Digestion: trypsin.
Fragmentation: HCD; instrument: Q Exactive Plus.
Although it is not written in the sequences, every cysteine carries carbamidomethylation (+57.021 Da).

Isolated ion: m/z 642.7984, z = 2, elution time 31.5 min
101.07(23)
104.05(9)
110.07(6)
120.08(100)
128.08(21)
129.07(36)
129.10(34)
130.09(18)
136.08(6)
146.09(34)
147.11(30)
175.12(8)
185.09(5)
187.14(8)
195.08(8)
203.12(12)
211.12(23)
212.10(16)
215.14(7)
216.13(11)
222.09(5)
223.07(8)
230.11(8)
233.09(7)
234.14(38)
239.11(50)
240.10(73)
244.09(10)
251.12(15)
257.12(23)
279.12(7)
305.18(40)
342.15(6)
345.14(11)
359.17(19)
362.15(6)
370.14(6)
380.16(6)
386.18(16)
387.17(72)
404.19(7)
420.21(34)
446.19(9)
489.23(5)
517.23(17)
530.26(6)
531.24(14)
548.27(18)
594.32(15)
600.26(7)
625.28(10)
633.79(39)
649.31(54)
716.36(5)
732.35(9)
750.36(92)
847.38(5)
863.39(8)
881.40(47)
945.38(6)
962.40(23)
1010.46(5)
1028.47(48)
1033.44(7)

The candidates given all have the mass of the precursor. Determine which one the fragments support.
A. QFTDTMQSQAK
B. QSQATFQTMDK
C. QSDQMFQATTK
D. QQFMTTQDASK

The answer is D, QQFMTTQDASK.

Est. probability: 99%
Labelled peaks: 101.07 (a1+) | 104.05 (Imm-M) | 120.08 (Imm-F) | 129.10 (y1-H2O+) | 130.09 (y1-NH3+) | 147.11 (y1+) | 212.10 (TQ-H2O internal) | 216.13 (y2-H2O+) | 230.11 (TQ internal) | 233.09 (MT internal) | 234.14 (y2+) | 239.11 (b2-H2O+) | 240.10 (b2-NH3+) | 244.09 (QD internal) | 251.12 (FM-CO internal) | 257.12 (b2+) | 279.12 (FM internal) | 305.18 (y3+) | 345.14 (TQD internal) | 362.15 (FMT-H2O internal) | 380.16 (FMT internal) | 386.18 (b3-H2O+) | 387.17 (b3-NH3+) | 404.19 (b3+) | 420.21 (y4+) | 446.19 (TTQD internal) | 517.23 (b4-H2O+) | 530.26 (y5-H2O+) | 531.24 (y5-NH3+) | 548.27 (y5+) | 633.79 (parent-H2O++) | 649.31 (y6+) | 732.35 (y7-H2O+) | 750.36 (y7+) | 847.38 (b7-H2O+) | 863.39 (y8-H2O+) | 881.40 (y8+) | 962.40 (b8-H2O+) | 1010.46 (y9-H2O+) | 1028.47 (y9+) | 1033.44 (b9-H2O+)